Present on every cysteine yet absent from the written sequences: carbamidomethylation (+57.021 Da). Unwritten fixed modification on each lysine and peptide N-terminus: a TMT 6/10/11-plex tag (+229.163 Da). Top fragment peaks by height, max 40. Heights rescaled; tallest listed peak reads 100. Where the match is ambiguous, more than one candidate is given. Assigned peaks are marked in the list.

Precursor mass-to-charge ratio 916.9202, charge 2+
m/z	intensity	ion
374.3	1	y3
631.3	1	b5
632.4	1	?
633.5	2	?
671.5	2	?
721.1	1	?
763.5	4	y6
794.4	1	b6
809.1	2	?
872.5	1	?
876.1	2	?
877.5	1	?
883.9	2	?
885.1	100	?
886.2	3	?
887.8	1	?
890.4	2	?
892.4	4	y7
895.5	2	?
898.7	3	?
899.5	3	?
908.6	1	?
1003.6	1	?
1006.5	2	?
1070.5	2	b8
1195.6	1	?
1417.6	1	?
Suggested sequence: GESAGYM[Oxidation]EPYEAQR
Estimated confidence: strong, 90%
Next best: none found
Mods: oxidation on M7; Formula: C75[13C]4H118N19[15N]O28S; Calculated monoisotopic mass: 1831.8250 Da; Error: +0.5 ppm; Explained intensity: 10%; Bonds covered: 5 of 13; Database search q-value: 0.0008; Source protein: SH2 domain-containing adapter protein B (SHB, Q15464); Organism: Homo sapiens; Residues the ladder does not order: G1-G5, P9-E11, A12-R14

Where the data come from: The sample derives from Homo sapiens. The enzyme used for digestion was trypsin. The instrument in this experiment was Orbitrap Fusion; ions were fragmented by CID. Fragment masses are of low resolution, good to about 0.5 m/z.